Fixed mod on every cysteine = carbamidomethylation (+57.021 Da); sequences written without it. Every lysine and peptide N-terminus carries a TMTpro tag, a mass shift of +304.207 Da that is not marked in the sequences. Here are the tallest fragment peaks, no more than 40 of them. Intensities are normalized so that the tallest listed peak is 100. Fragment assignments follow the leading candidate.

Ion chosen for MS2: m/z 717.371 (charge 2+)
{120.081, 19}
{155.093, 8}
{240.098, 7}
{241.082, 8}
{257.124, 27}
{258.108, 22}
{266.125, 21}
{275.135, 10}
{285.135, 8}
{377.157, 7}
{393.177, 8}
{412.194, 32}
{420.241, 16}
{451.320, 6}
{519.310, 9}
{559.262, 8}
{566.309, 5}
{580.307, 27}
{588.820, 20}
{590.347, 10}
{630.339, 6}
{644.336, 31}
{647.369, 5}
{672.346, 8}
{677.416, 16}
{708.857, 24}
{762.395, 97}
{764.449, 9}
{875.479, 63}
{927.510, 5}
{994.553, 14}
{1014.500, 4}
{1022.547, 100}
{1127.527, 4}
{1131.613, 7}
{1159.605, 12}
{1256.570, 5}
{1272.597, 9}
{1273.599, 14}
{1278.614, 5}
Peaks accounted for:
275.135,y2+ +QQ
412.194,y3+ +H
559.262,y4+ +F
672.346,y5+ +I
1014.500,y9+
420.241,b1+ +D
519.310,b2+ +V
590.347,b3+ +A
647.369,b4+ +G
762.395,b5+ +D
875.479,b6+ +I
1022.547,b7+ +F
1159.605,b8+ +H
580.307,b8++
644.336,b9++ +Q
257.124,y2-H2O+
258.108,y2-NH3+
994.553,a7+
1131.613,a8+
708.857,p-NH3++
266.125,int(HQ)
285.135,int(FH)
120.081,Imm-F
Leading candidate: DVAGDIFHQQ
Match probability: 0.99
Not ruled out: -
Monoisotopic mass: 1432.7271 Da | Share of listed intensity explained: 80% | Bonds covered: 9 of 9 | Precursor neutral mass: 1432.727 Da | Termini: one end was not made by the enzyme

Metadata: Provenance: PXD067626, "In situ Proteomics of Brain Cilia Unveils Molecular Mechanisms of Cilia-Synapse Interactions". Material from Mus musculus was analysed. Recorded for this sample: extract: streptavidin-enriched biotinylated proteins; fraction: fraction 3. For digestion, trypsin was used. Fragmentation | HCD.